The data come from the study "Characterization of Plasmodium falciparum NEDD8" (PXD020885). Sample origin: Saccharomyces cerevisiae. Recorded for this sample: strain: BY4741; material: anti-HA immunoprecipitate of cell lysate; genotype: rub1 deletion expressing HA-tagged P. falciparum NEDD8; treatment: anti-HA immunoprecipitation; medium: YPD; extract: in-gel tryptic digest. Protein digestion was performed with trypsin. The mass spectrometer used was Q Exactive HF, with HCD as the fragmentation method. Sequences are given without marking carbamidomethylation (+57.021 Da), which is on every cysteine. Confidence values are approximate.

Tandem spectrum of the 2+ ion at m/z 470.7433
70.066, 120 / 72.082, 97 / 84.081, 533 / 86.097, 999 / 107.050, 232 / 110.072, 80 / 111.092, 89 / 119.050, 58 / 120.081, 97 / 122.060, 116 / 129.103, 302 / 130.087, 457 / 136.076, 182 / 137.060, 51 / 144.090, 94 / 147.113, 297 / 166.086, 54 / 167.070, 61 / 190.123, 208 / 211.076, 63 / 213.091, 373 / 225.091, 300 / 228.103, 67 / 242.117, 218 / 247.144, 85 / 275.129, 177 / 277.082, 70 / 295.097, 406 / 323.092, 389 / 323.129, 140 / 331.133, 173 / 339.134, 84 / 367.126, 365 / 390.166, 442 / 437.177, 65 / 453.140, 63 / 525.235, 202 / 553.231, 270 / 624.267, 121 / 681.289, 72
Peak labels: 84.081 immonium K-NH3, 86.097 immonium L/I, 129.103 y1-H2O, 130.087 y1-NH3, 136.076 immonium Y, 147.113 y1, 390.166 b3, 525.235 a4, 553.231 b4, 681.289 b5
Best hit: ELM[Oxidation]YQIK (prob. 0.95)
Calculated mass: 939.4736 Da
Precursor mass error: -1.6 ppm
Explained intensity: 45%
Protein's organism: Saccharomyces cerevisiae
Observed mass: 939.472 Da
Order not fixed by the main ion series: E1-M3